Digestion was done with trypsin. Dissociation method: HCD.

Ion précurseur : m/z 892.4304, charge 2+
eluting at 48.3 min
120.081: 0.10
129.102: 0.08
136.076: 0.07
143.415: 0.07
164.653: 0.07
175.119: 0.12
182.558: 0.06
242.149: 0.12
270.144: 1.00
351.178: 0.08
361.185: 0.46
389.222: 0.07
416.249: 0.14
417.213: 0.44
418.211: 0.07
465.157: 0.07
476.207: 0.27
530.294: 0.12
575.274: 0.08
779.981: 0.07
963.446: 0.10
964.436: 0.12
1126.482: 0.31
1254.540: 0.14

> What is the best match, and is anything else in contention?
(+42.01)-NIFLQYASTEVDGER
ID confidence: 99%

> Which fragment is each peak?
y1 = 175.12, y3 = 361.19, y4 = 476.21, y5 = 575.27, y9 = 963.45, y10 = 1126.48, y11 = 1254.54, b2 = 270.14, b3 = 417.21, b4 = 530.29, a2 = 242.15, a3 = 389.22, immonium F = 120.08, immonium Y = 136.08

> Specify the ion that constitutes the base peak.
m/z: 270.144 | Ion: b2 | Description: the first 2 residues (NI), charge 1+

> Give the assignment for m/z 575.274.
The ion observed at m/z 575.274 is y5. It represents the last 5 residues (VDGER), charge 1+.

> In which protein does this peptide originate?
Electrogenic aspartate/glutamate antiporter SLC25A12, mitochondrial (SLC25A12, O75746), residues 18 to 32.